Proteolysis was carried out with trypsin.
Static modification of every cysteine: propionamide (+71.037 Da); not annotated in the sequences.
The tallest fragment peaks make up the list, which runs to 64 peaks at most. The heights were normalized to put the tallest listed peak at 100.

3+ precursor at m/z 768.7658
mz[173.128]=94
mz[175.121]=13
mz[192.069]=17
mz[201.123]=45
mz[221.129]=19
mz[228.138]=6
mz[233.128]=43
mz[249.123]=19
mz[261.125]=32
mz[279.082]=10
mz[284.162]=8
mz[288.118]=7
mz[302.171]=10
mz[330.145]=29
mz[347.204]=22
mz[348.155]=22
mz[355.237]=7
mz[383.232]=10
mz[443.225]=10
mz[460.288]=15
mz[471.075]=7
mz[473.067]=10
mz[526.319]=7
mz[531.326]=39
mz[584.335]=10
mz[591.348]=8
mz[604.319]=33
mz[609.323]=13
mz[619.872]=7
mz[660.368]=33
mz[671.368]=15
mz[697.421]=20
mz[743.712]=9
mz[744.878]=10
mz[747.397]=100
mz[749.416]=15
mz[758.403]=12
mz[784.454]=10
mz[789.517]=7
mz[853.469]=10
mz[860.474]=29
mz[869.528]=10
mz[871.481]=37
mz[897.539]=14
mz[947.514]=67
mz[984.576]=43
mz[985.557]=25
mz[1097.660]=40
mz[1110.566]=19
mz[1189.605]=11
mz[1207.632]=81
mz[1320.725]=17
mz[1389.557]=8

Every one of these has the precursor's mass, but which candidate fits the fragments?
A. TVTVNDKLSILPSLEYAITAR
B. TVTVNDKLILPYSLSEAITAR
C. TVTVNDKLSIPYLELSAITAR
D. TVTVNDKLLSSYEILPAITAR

B, which is TVTVNDKLILPYSLSEAITAR. A count of matched b and y ions gives 8 for A, 18 for B, 9 for C and 10 for D.

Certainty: 0.99
Ions assigned: y1 175.121, y3 347.204, y4 460.288, y5 531.326, y6 660.368, y7 747.397, y8 860.474, y9 947.514, y10 1110.566, y11 1207.632, y11²⁺ 604.319, y12 1320.725, b2 201.123, b3 302.171, b7 758.403, b8 871.481, b9 984.576, b10 1097.660, b3-H2O 284.162, b4-H2O 383.232, b8-H2O 853.469, a2 173.128, internal PY-CO 233.128, internal PY 261.125, internal SEA 288.118, internal PYS-H2O 330.145, internal PYS 348.155